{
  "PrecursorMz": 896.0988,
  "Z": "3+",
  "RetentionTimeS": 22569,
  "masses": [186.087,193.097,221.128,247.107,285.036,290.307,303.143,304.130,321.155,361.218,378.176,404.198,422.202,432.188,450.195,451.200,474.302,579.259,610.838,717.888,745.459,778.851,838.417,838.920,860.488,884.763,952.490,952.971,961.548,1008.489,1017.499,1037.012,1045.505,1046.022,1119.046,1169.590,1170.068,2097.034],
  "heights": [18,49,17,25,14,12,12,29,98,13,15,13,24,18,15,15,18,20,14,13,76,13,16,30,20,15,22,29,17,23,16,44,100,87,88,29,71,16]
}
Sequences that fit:
1) GAGYTFGQDISETFNHTN(+0.98)GLTLVSR, probability 90%
Monoisotopic mass: 2685.2671 Da; Precursor error: +2.8 ppm; Backbone bonds with an ion: 11 of 24; Protein match: Serine/threonine-protein phosphatase (TRIADDRAFT_63380, B3S653); Position in protein: 216-240
Fragment matches: 186.09 = b3, 361.22 = y3, 422.20 = a5, 432.19 = b5-H2O, 450.20 = b5, 474.30 = y4, 579.26 = b6-H2O, 745.46 = y7, 838.92 = y15^2, 860.49 = y8, 952.97 = y17^2, 961.55 = y9, 1008.49 = y18-NH3^2, 1037.01 = y19-NH3^2, 1045.51 = y19^2, 1119.05 = y20^2, 1169.59 = y21^2

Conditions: The sample analysed here came from Trichoplax sp. H2. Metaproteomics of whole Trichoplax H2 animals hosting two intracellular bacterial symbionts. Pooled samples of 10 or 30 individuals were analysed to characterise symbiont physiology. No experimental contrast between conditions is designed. Sample conditions: material: whole animals. Protease used: trypsin. Fragmentation by HCD; spectra measured on Q Exactive.